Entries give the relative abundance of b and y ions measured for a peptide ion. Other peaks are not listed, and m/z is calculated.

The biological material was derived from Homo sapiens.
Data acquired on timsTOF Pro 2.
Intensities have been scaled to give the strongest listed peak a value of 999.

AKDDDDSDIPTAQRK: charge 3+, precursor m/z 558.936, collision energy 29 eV
(303.2139, 319) y2
(350.7086, 999) y6(2+)
(407.2507, 703) y7(2+)
(431.2725, 323) y3
(536.7251, 645) b10(2+)
(545.2202, 529) b5
(603.3573, 669) y5
(623.3071, 447) y11(2+)
(700.4100, 641) y6
(738.3340, 657) y13(2+)
(862.3061, 571) b8
(975.3901, 233) b9

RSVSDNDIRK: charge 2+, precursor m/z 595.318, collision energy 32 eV
(416.2980, 999) y3
(645.3679, 742) y5
(774.3376, 513) b7
(847.4268, 561) y7
(1033.5272, 529) y9

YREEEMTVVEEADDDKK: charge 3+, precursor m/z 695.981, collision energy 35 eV
(275.2078, 539) y2
(390.2347, 797) y3
(419.6736, 186) b6(2+)
(470.1975, 539) b7(2+)
(475.2091, 885) y8(2+)
(505.2617, 658) y4
(519.7317, 140) b8(2+)
(524.7433, 906) y9(2+)
(574.2775, 575) y10(2+)
(578.2569, 745) b4
(620.2886, 476) y5
(624.8013, 642) y11(2+)
(633.7872, 445) b10(2+)
(691.3257, 797) y6
(707.2995, 637) b5
(791.3405, 823) b13(2+)
(820.3683, 362) y7
(838.3400, 502) b6
(906.3674, 730) b15(2+)
(939.3876, 637) b7
(949.4109, 456) y8
(1038.4561, 999) b8
(1048.4794, 730) y9
(1137.5245, 264) b9
(1147.5477, 611) y10

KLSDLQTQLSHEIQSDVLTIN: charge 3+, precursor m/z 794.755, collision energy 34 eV
(246.1448, 491) y2
(347.1925, 699) y3
(460.2766, 427) y4
(559.3450, 693) y5
(678.3437, 225) y12(2+)
(685.3879, 670) b6
(690.8595, 751) b12(2+)
(747.4016, 947) b13(2+)
(811.4308, 716) b14(2+)
(889.4625, 329) y8
(912.4603, 624) b16(2+)
(913.4681, 410) y16(2+)
(914.4942, 323) b8
(961.9945, 554) b17(2+)
(1018.5366, 814) b18(2+)
(1069.0604, 999) b19(2+)
(1071.0397, 704) y19(2+)
(1125.6024, 600) b20(2+)
(1127.5817, 710) y20(2+)

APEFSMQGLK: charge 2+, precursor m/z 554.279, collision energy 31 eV
(576.3174, 575) y5
(663.3494, 535) y6
(791.3392, 328) b7
(810.4178, 999) y7
(848.3607, 338) b8
(939.4604, 782) y8
(1036.5132, 394) y9

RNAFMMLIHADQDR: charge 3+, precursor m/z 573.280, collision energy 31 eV
(371.1674, 999) y6(2+)
(489.2566, 652) b4
(533.2314, 313) y4
(557.7861, 370) b9(2+)
(593.3046, 229) b10(2+)
(604.2686, 393) y5
(615.2919, 366) y10(2+)
(620.2973, 789) b5
(741.3275, 781) y6
(751.3378, 301) b6
(772.3608, 610) b13(2+)
(854.4115, 320) y7
(864.4219, 263) b7
(967.4955, 195) y8
(977.5059, 393) b8

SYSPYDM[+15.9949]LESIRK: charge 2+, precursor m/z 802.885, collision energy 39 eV
(251.1026, 952) b2
(303.2139, 999) y2
(338.1347, 378) b3
(416.2980, 403) y3
(435.1874, 400) b4
(503.3300, 512) y4
(598.2507, 432) b5
(632.3726, 490) y5
(713.2777, 734) b6
(745.4567, 498) y6
(860.3131, 389) b7
(892.4921, 465) y7
(973.3972, 225) b8
(1007.5190, 240) y8
(1102.4397, 196) b9
(1170.5823, 276) y9
(1189.4718, 389) b10
(1267.6351, 574) y10
(1354.6671, 207) y11
(1517.7305, 261) y12

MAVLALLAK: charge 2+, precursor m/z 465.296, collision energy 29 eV
(444.3181, 754) y4
(515.3552, 899) y5
(628.4392, 999) y6
(727.5076, 450) y7
(798.5447, 345) y8

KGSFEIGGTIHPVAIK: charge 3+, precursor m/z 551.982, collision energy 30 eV
(331.2340, 999) y3
(332.7107, 434) y6(2+)
(420.2242, 434) b4
(430.3024, 500) y4
(496.7980, 756) y10(2+)
(527.3552, 595) y5
(549.2667, 404) b5
(564.2958, 630) b11(2+)
(612.8222, 426) b12(2+)
(617.8613, 473) y12(2+)
(662.3508, 395) b6
(662.3564, 261) b13(2+)
(664.4141, 413) y6
(691.3956, 730) y13(2+)
(697.8750, 717) b14(2+)
(754.4170, 669) b15(2+)
(763.4223, 634) y15(2+)
(776.3937, 378) b8
(877.4414, 547) b9
(878.5458, 348) y8
(935.5673, 126) y9
(990.5255, 104) b10
(992.5887, 625) y10
(1105.6729, 330) y11
(1127.5844, 352) b11

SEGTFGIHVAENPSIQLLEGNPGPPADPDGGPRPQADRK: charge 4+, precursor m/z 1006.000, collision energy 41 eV
(522.2195, 496) b5
(541.2967, 583) y10(2+)
(647.3365, 751) y12(2+)
(692.3250, 355) b7
(713.8335, 999) b14(2+)
(740.3686, 530) y14(2+)
(829.3839, 458) b8
(834.4048, 297) b16(2+)
(837.4213, 500) y16(2+)
(865.9321, 583) y17(2+)
(890.9468, 366) b17(2+)
(914.4584, 492) y18(2+)
(971.4799, 446) y19(2+)
(999.9907, 686) y20(2+)
(1012.0102, 526) b19(2+)
(1040.5209, 427) b20(2+)
(1097.5424, 553) b21(2+)
(1121.0540, 320) y22(2+)
(1128.5320, 149) b11
(1174.5795, 381) b23(2+)
(1177.5961, 378) y23(2+)
(1241.6252, 461) y24(2+)
(1298.1674, 610) y25(2+)
(1539.7438, 328) b15

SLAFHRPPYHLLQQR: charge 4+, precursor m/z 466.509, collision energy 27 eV
(272.1605, 572) b3
(431.2361, 759) y3
(527.7933, 972) y8(2+)
(544.3202, 898) y4
(576.3196, 898) y9(2+)
(657.4042, 785) y5
(722.8997, 369) y11(2+)
(794.4631, 427) y6
(796.4338, 999) y12(2+)
(1151.6320, 513) y9

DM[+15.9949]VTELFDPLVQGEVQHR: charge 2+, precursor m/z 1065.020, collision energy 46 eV
(362.1380, 300) b3
(440.2365, 804) y3
(463.1857, 901) b4
(539.3049, 992) y4
(592.2283, 999) b5
(705.3124, 353) b6
(725.3689, 608) y6
(852.3808, 293) b7
(853.4275, 436) y7
(967.4077, 458) b8
(1064.4604, 969) b9
(1065.5800, 83) y9
(1162.6327, 458) y10
(1177.5446, 451) b10
(1277.6597, 511) y11
(1424.7281, 518) y12
(1537.8121, 466) y13

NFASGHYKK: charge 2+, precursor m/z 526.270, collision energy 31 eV
(262.1186, 519) b2
(333.1557, 664) b3
(438.2711, 553) y3
(575.3300, 514) y4
(614.2681, 514) b6
(632.3515, 490) y5
(719.3835, 868) y6
(790.4206, 999) y7
(905.4265, 514) b8
(937.4890, 422) y8

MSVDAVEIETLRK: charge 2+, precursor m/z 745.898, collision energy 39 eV
(303.2139, 614) y2
(416.2980, 487) y3
(433.1751, 751) b4
(504.2122, 477) b5
(517.3456, 690) y4
(603.2807, 183) b6
(646.3882, 999) y5
(732.3232, 492) b7
(759.4723, 330) y6
(888.5149, 507) y7
(974.4500, 436) b9
(987.5833, 669) y8
(1058.6205, 634) y9
(1075.4976, 538) b10
(1173.6473, 599) y10
(1272.7158, 603) y11
(1344.6827, 497) b12